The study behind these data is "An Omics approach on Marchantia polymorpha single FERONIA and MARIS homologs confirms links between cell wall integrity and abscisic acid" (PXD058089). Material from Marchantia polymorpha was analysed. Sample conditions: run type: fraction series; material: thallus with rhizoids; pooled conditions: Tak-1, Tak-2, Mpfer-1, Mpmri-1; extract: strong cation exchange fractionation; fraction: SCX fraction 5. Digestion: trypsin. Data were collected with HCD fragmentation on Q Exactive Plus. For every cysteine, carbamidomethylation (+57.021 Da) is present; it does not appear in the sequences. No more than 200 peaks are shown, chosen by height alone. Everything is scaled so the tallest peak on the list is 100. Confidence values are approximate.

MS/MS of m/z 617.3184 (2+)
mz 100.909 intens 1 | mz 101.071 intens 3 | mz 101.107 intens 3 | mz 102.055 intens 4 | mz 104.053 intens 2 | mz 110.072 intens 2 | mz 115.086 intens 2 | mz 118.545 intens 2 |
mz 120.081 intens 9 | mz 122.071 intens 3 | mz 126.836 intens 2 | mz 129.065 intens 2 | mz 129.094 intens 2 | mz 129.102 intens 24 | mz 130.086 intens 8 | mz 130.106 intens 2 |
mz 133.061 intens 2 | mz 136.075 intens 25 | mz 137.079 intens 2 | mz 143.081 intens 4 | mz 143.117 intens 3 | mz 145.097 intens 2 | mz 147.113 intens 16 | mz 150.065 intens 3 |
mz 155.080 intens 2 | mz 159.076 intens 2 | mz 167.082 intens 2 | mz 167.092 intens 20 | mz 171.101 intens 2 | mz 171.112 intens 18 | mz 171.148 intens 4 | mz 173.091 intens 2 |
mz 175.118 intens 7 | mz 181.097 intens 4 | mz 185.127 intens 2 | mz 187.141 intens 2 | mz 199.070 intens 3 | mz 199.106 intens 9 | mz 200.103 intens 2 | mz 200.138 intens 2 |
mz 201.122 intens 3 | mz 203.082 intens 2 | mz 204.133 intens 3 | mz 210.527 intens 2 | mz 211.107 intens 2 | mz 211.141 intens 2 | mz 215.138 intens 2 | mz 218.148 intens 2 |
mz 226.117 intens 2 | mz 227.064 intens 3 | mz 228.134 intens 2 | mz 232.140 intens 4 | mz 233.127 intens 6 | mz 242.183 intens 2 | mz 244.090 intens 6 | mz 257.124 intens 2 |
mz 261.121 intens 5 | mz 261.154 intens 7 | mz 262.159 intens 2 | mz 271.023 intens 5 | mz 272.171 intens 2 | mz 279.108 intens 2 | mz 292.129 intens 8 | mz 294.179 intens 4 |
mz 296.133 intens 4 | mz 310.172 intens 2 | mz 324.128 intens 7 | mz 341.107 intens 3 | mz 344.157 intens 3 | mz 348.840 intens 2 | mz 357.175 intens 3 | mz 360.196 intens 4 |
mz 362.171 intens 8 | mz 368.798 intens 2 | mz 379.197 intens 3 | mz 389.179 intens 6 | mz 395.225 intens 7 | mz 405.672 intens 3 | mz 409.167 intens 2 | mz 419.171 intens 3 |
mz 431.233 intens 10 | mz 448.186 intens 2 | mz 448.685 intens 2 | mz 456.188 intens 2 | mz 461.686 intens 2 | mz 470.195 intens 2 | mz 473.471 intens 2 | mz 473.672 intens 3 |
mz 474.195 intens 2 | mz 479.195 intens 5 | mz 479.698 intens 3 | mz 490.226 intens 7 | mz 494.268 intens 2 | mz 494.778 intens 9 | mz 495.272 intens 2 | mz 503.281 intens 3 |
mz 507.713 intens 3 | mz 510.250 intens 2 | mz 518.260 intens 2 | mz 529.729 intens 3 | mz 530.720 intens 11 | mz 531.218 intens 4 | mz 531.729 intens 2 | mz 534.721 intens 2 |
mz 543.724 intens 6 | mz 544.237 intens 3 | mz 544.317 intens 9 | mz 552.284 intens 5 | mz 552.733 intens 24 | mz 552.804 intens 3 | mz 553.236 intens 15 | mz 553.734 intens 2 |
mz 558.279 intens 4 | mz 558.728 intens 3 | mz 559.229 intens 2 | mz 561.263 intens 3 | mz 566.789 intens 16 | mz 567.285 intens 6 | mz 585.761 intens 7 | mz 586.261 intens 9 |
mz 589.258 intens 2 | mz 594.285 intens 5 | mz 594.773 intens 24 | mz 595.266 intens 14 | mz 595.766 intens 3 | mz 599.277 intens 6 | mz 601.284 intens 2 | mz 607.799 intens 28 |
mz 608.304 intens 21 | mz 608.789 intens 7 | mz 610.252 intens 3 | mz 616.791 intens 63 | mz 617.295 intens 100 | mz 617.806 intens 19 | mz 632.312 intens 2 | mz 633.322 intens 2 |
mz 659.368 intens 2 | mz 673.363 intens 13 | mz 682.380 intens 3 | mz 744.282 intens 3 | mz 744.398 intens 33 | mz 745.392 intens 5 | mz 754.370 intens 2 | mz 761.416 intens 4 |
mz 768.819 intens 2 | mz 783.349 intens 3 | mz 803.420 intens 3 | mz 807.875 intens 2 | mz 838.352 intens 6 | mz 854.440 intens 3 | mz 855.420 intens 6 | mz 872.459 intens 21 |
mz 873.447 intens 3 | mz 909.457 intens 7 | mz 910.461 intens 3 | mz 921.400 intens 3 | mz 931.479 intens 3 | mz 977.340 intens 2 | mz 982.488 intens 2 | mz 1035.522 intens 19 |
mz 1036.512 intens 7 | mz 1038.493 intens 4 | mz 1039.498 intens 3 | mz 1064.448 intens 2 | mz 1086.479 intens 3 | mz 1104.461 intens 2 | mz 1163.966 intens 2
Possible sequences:
1. TPYQAEIAQGR | 0.90
Modified residues: none | Elemental formula: C53H84N16O18 | Error: +5.9 ppm | Cleavages seen: 10 of 10 | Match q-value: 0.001 | Order taken from the database: none
Peak assignments: 101.071 is imm Q | 102.055 is imm E | 136.075 is imm Y | 137.079 is imm Y M+1 | 171.112 is a2 | 175.118 is y1 | 181.097 is b2-18 | 199.106 is b2 | 232.140 is y2 | 257.124 is internal-AQG | 344.157 is b3-18 | 360.196 is y3 | 362.171 is b3 | 389.179 is internal-PYQ | 431.233 is y4 | 490.226 is b4 | 518.260 is y9(2+) | 544.237 is b5-17 | 544.317 is y5 | 558.279 is y10-17(2+) | 561.263 is b5 | 566.789 is y10(2+) | 567.285 is y10(2+) M+1 | 589.258 is internal-PYQAE | 608.789 is p-17(2+) | 673.363 is y6 | 744.398 is y7 | 854.440 is y8-18 | 855.420 is y8-17 | 872.459 is y8 | 1035.522 is y9